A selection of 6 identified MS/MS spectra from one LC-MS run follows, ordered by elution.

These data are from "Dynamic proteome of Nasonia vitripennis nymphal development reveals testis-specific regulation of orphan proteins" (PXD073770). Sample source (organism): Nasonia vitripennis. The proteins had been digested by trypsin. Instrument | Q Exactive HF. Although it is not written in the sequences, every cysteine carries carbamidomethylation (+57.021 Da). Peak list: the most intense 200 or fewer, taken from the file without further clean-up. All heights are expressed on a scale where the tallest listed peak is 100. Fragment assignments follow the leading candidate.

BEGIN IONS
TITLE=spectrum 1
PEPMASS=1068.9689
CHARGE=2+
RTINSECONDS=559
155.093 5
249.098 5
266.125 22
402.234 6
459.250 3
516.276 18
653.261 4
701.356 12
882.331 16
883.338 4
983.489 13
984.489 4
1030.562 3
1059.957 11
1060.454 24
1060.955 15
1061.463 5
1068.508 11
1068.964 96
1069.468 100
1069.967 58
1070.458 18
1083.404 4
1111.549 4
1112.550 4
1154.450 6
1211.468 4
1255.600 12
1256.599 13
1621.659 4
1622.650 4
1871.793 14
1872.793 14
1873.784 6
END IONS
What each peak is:
- 402.234: y4
- 459.250: y5 +G
- 516.276: y6 +G
- 701.356: y8 +GQ
- 983.489: y11 +GPQ
- 1111.549: y13 +GA
- 1255.600: y15 +GS
- 1871.793: y22
- 266.125: b2 +HQ
- 653.261: b7
- 882.331: b9 +ND
- 1083.404: b12 +GSG
- 1154.450: b13 +A
- 1211.468: b14 +G
- 1621.659: b18
- 249.098: b2-NH3
- 1059.957: prec-H2O++
- 1060.454: prec-NH3++
- 1068.964: prec++
- 883.338: b9 isotope
- 984.489: y11 isotope
- 1060.955: prec-NH3++ isotope
- 1061.463: prec-NH3++ 2nd isotope
- 1069.468: prec++ isotope
- 1069.967: prec++ 2nd isotope
- 1112.550: y13 isotope
- 1256.599: y15 isotope
- 1622.650: b18 isotope
- 1872.793: y22 isotope
- 1873.784: y22 2nd isotope
Peptide call: HQSGGGENDGSGAGPQGQGGPASK (probable, 90%)

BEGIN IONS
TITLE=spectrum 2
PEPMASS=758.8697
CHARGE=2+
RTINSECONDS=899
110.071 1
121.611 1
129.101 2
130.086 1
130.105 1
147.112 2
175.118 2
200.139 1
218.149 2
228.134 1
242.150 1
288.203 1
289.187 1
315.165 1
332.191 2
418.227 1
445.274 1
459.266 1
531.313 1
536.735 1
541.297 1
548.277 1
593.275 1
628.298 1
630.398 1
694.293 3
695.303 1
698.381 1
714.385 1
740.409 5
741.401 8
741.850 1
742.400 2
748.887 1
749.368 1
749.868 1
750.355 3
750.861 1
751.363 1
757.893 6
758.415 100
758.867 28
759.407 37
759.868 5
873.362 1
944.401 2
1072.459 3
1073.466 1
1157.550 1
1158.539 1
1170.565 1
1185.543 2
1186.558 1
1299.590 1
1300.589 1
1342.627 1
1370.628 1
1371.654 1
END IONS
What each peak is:
- 147.112: y1 +K
- 218.149: y2 +A
- 332.191: y3 +N
- 445.274: y4 +L
- 873.362: b9
- 944.401: b10 +A
- 1072.459: b11 +Q
- 536.735: b11++
- 1185.543: b12 +L
- 593.275: b12++
- 1299.590: b13 +N
- 1370.628: b14 +A
- 129.101: y1-H2O
- 130.086: y1-NH3
- 200.139: y2-H2O
- 315.165: y3-NH3
- 1371.654: y13-NH3
- 1157.550: a12
- 1342.627: a14
- 749.868: prec-H2O++
- 750.355: prec-NH3++
- 758.867: prec++
- 228.134: int LN
- 242.150: int QL
- 130.105: y1-H2O isotope
- 750.861: prec-NH3++ isotope
- 751.363: prec-NH3++ 2nd isotope
- 1073.466: b11 isotope
- 1300.589: b13 isotope
Peptide call: AGSGAERDEAQLNAK (probable, 90%)

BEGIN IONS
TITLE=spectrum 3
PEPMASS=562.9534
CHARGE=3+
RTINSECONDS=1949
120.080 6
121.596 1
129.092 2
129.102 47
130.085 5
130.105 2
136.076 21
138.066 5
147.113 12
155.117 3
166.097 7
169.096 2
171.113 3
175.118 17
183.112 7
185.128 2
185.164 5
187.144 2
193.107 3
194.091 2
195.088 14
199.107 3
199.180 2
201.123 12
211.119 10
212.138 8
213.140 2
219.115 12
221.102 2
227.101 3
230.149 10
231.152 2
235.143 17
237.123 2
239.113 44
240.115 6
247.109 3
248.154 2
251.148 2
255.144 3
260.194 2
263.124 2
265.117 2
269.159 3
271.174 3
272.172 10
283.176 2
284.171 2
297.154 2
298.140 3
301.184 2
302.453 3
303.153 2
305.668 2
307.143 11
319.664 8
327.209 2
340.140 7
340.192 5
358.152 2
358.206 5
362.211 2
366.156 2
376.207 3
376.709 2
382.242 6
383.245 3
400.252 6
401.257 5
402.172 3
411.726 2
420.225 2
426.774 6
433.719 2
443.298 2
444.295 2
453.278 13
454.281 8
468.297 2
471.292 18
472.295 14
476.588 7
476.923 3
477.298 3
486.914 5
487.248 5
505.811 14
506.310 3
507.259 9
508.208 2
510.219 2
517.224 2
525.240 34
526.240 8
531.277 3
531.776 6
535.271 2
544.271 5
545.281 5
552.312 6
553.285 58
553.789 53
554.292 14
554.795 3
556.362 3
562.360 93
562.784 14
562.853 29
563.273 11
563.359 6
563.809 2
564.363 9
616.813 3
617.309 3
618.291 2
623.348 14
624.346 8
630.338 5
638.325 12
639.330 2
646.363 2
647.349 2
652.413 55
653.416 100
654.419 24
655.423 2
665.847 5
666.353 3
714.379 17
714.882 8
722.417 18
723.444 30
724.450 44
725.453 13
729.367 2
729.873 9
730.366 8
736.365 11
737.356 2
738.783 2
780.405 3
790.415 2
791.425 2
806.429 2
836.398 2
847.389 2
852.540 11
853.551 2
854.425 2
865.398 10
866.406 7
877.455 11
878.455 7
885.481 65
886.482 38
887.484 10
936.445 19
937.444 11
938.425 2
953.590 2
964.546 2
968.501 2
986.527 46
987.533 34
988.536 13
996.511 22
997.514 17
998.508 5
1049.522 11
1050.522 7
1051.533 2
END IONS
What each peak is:
- 147.113: y1 +K
- 307.143: y2 +C
- 420.225: y3 +L
- 507.259: y4 +S
- 736.365: y6 +TQ
- 865.398: y7 +E
- 936.445: y8 +A
- 1049.522: y9 +L
- 525.240: b5
- 263.124: b5++
- 638.325: b6 +I
- 319.664: b6++
- 376.207: b7++ +L
- 411.726: b8++ +A
- 129.102: y1-H2O
- 130.085: y1-NH3
- 618.291: y5-NH3
- 847.389: y7-H2O
- 227.101: b2-NH3
- 508.208: b5-NH3
- 130.105: y1-H2O isotope
- 376.709: b7++ isotope
- 526.240: b5 isotope
- 639.330: b6 isotope
- 866.406: y7 isotope
- 937.444: y8 isotope
- 1050.522: y9 isotope
- 1051.533: y9 2nd isotope
Peptide call: KDGSHILAETQSLCK (probable, 90%)
Probable co-eluting peptide: IGTKAPGIIPR/2 at m/z 561.85, with b2 171.113, y1 175.118, y2 272.172, b4 400.252, b5 471.292, y6 652.413, y7 723.444

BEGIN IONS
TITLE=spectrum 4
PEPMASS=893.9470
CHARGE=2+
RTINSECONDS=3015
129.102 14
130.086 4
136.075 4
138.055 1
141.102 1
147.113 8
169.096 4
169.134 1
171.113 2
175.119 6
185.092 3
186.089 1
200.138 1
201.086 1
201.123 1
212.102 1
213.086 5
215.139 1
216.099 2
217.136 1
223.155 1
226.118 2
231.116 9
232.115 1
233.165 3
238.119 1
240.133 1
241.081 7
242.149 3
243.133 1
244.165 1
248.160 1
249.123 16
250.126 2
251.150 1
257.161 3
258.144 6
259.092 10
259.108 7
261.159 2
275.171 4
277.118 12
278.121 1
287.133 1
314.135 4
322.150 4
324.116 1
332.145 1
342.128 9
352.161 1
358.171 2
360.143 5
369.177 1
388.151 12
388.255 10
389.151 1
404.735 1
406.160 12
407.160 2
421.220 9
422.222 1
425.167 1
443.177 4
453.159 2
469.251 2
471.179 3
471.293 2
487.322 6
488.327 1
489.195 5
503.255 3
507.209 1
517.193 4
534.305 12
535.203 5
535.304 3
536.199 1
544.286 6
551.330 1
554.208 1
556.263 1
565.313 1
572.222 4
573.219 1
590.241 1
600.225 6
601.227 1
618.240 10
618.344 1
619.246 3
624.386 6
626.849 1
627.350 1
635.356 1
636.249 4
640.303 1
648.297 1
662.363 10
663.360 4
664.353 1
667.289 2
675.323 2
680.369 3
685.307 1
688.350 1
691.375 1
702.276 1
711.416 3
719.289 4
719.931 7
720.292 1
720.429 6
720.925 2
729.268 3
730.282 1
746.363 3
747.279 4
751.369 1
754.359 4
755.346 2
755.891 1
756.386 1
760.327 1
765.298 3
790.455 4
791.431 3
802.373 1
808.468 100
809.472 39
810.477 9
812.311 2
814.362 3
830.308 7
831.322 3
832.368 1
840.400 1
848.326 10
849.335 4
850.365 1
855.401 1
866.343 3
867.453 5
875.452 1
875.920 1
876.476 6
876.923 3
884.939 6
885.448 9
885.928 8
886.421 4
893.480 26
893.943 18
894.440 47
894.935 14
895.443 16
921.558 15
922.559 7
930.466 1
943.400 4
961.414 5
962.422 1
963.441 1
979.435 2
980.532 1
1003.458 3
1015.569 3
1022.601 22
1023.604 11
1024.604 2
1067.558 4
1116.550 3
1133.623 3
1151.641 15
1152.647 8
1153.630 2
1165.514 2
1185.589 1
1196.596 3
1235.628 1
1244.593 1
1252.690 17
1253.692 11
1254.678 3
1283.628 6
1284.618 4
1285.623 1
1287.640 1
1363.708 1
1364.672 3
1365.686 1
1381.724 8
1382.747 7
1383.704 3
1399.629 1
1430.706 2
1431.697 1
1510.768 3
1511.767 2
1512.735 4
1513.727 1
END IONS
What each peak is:
- 147.113: y1 +K
- 275.171: y2 +Q
- 388.255: y3 +L
- 487.322: y4 +V
- 624.386: y5 +H
- 711.416: y6 +S
- 808.468: y7 +P
- 404.735: y7++
- 921.558: y8 +I
- 1022.601: y9 +T
- 1151.641: y10 +E
- 1252.690: y11 +T
- 626.849: y11++
- 1381.724: y12 +E
- 691.375: y12++
- 1510.768: y13 +E
- 755.891: y13++
- 277.118: b2 +EF
- 406.160: b3 +E
- 535.203: b4 +E
- 636.249: b5 +T
- 765.298: b6 +E
- 866.343: b7 +T
- 979.435: b8 +I
- 1399.629: b12
- 1512.735: b13 +L
- 129.102: y1-H2O
- 130.086: y1-NH3
- 257.161: y2-H2O
- 258.144: y2-NH3
- 790.455: y7-H2O
- 1133.623: y10-H2O
- 1363.708: y12-H2O
- 259.108: b2-H2O
- 388.151: b3-H2O
- 517.193: b4-H2O
- 618.240: b5-H2O
- 747.279: b6-H2O
- 848.326: b7-H2O
- 961.414: b8-H2O
- 249.123: a2
- 507.209: a4
- 884.939: prec-H2O++
- 893.943: prec++
- 185.092: int PS
- 215.139: int TI
- 241.081: int EE-H2O
- 242.149: int LQ
- 259.092: int EE
- 314.135: int TET-H2O
- 322.150: int PSH
- 332.145: int TET
- 421.220: int PSHV
- 534.305: int PSHVL
- 662.363: int PSHVLQ
- 250.126: a2 isotope
- 278.121: b2 isotope
- 389.151: b3-H2O isotope
- 407.160: b3 isotope
- 422.222: int PSHV isotope
- 488.327: y4 isotope
- 535.304: int PSHVL isotope
- 619.246: b5-H2O isotope
- 627.350: y11++ isotope
- 663.360: int PSHVLQ isotope
- 809.472: y7 isotope
- 810.477: y7 2nd isotope
- 849.335: b7-H2O isotope
- 885.448: prec-H2O++ isotope
- 922.559: y8 isotope
- 962.422: b8-H2O isotope
- 1023.604: y9 isotope
- 1024.604: y9 2nd isotope
- 1152.647: y10 isotope
- 1253.692: y11 isotope
- 1511.767: y13 isotope
- 1513.727: b13 isotope
Peptide call: EFEETETIPSHVLQK (secure, 99%)

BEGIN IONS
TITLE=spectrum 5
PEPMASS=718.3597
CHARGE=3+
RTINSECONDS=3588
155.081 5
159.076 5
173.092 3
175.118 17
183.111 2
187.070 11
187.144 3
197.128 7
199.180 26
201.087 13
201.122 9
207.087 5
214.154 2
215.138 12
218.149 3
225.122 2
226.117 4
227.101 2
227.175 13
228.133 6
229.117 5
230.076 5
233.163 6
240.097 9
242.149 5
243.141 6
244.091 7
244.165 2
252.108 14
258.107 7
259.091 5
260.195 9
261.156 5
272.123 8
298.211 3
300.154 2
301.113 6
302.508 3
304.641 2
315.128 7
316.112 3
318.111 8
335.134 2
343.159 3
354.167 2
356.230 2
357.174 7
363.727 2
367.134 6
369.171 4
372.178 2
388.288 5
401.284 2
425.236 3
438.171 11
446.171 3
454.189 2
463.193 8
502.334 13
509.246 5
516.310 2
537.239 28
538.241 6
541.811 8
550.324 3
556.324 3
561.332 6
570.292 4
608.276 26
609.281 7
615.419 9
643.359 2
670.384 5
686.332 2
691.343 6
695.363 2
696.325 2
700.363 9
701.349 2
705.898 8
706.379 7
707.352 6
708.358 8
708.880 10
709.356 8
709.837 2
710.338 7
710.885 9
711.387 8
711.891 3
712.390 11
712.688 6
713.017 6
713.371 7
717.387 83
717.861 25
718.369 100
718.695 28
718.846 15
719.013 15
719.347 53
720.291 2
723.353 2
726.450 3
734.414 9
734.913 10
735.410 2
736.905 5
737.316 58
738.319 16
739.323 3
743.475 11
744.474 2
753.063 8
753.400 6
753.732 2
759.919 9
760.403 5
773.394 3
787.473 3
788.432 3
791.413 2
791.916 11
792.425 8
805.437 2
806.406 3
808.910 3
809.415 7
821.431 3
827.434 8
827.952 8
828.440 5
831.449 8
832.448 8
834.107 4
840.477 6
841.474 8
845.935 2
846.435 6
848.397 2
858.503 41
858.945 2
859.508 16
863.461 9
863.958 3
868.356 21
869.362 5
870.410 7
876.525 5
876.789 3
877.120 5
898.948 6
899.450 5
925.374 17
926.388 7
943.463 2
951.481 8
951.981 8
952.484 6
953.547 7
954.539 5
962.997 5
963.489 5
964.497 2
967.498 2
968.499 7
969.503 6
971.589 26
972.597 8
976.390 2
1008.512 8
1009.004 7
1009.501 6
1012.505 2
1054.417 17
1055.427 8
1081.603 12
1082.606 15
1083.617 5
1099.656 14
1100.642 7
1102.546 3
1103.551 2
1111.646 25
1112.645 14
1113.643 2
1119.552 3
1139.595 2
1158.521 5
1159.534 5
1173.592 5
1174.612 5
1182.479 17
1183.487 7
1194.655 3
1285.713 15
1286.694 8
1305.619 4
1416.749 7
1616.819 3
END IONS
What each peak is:
- 260.195: y2 +IK
- 388.288: y3 +K
- 502.334: y4 +N
- 615.419: y5 +L
- 743.475: y6 +Q
- 858.503: y7 +D
- 971.589: y8 +I
- 1099.656: y9 +Q
- 550.324: y9++
- 1285.713: y11 +GE
- 643.359: y11++
- 1416.749: y12 +M
- 708.880: y12++
- 773.394: y13++ +E
- 1616.819: y14 +A
- 808.910: y14++
- 951.481: y17++ +DAV
- 1008.512: y18++ +N
- 252.108: b2 +HN
- 367.134: b3 +D
- 438.171: b4 +A
- 537.239: b5 +V
- 608.276: b6 +A
- 304.641: b6++
- 737.316: b7 +E
- 868.356: b8 +M
- 925.374: b9 +G
- 463.193: b9++
- 1054.417: b10 +E
- 1182.479: b11 +Q
- 726.450: y6-NH3
- 363.727: y6-NH3++
- 840.477: y7-H2O
- 841.474: y7-NH3
- 1082.606: y9-NH3
- 541.811: y9-NH3++
- 700.363: y12-NH3++
- 720.291: b7-NH3
- 454.189: b9-H2O++
- 509.246: a5
- 712.688: prec-NH3+++
- 159.076: int DA-CO
- 173.092: int AE-CO
- 187.070: int DA
- 201.087: int AE
- 201.122: int ID-CO
- 214.154: int QI-CO
- 228.133: int LN
- 229.117: int ID
- 230.076: int ND
- 240.097: int EQ-H2O
- 242.149: int QI
- 244.091: int DQ
- 258.107: int EQ
- 300.154: int VAE
- 301.113: int NDA
- 315.128: int GEQ
- 318.111: int EMG
- 356.230: int LNK
- 357.174: int QID
- 446.171: int MGEQ
- 538.241: b5 isotope
- 609.281: b6 isotope
- 713.017: prec-NH3+++ isotope
- 738.319: b7 isotope
- 739.323: b7 2nd isotope
- 744.474: y6 isotope
- 859.508: y7 isotope
- 869.362: b8 isotope
- 951.981: y17++ isotope
- 952.484: y17++ 2nd isotope
- 972.597: y8 isotope
- 1055.427: b10 isotope
- 1083.617: y9-NH3 isotope
- 1183.487: b11 isotope
Peptide call: HNDAVAEMGEQIDQLNKIK (secure, 99%)

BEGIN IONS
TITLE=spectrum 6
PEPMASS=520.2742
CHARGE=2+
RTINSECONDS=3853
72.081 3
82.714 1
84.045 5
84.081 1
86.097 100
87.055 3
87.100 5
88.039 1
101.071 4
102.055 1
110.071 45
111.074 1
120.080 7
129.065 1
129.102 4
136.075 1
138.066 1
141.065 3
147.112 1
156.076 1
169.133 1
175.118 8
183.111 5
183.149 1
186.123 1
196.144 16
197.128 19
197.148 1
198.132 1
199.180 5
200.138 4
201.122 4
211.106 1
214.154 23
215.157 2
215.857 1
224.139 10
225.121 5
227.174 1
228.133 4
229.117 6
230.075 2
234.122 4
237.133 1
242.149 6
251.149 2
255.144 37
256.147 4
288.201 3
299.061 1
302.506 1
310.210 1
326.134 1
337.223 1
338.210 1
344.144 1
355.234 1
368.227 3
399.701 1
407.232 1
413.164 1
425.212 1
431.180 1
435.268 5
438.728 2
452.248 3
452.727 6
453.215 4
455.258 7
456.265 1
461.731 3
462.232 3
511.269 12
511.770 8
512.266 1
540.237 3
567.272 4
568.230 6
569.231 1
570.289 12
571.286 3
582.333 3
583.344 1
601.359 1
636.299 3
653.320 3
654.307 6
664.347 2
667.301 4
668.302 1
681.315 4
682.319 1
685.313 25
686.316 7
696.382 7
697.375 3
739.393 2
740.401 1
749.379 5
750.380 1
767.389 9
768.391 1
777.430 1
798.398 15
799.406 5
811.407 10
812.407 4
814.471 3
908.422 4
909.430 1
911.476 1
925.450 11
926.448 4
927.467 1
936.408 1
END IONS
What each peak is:
- 255.144: y2 +HV
- 368.227: y3 +L
- 455.258: y4 +S
- 228.133: y4++
- 570.289: y5 +D
- 685.313: y6 +D
- 798.398: y7 +L
- 399.701: y7++
- 911.476: y8 +L
- 242.149: b2 +QL
- 355.234: b3 +L
- 461.731: b8++
- 237.133: y2-H2O
- 667.301: y6-H2O
- 224.139: b2-H2O
- 225.121: b2-NH3
- 337.223: b3-H2O
- 338.210: b3-NH3
- 452.248: b4-H2O
- 567.272: b5-H2O
- 654.307: b6-H2O
- 767.389: b7-H2O
- 452.727: b8-H2O++
- 453.215: b8-NH3++
- 101.071: a1
- 214.154: a2
- 511.269: prec-H2O++
- 183.111: int SL-H2O
- 199.180: int LL-CO
- 201.122: int SL
- 227.174: int LL
- 229.117: int LD
- 251.149: int LH
- 344.144: int LDD
- 72.081: Imm-V
- 84.045: Imm-Q-NH3
- 86.097: Imm-L/I
- 88.039: Imm-D
- 110.071: Imm-H
- 87.100: Imm-L/I isotope
- 111.074: Imm-H isotope
- 215.157: a2 isotope
- 256.147: y2 isotope
- 456.265: y4 isotope
- 462.232: b8++ isotope
- 511.770: prec-H2O++ isotope
- 512.266: prec-H2O++ 2nd isotope
- 668.302: y6-H2O isotope
- 686.316: y6 isotope
- 768.391: b7-H2O isotope
- 799.406: y7 isotope
Peptide call: QLLDDSLHV (secure, 99%)